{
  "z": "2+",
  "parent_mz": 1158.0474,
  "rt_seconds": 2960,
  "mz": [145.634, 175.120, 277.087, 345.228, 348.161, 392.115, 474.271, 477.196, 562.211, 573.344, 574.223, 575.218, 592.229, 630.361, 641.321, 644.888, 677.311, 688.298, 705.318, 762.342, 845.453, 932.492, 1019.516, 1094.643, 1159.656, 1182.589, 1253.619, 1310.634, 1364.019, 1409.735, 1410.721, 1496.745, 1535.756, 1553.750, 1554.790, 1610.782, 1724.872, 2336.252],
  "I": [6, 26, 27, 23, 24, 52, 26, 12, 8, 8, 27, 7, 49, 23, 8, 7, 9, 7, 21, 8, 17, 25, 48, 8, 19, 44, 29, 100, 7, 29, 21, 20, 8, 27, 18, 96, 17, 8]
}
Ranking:
  SLM[Oxidation]EDIGGSVGAYSSSQGVEGIR (0.99)
Share of listed intensity explained: 84%; Cleavages seen: 18 of 22; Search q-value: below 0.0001; Organism: Saccharomyces cerevisiae; Measured neutral mass: 2314.080 Da; Order not fixed by the main ion series: S1-M3, S16-Q17, G21-I22
Fragment ions: 175.12 is y(1); 345.23 is y(3); 474.27 is y(4); 573.34 is y(5); 630.36 is y(6); 845.45 is y(8); 932.49 is y(9); 1019.52 is y(10); 1182.59 is y(11); 1253.62 is y(12); 1310.63 is y(13); 1409.74 is y(14); 1496.75 is y(15); 1553.75 is y(16); 1610.78 is y(17); 348.16 is b(3); 477.20 is b(4); 592.23 is b(5); 705.32 is b(6); 762.34 is b(7); 1535.76 is y(16)-18; 574.22 is b(5)-18; 641.32 is b(6)-64; 277.09 is int M[Oxidation]E; 392.12 is int M[Oxidation]ED

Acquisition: Material from Saccharomyces cerevisiae was analysed. The protease used was trypsin. The experiment used HCD for fragmentation.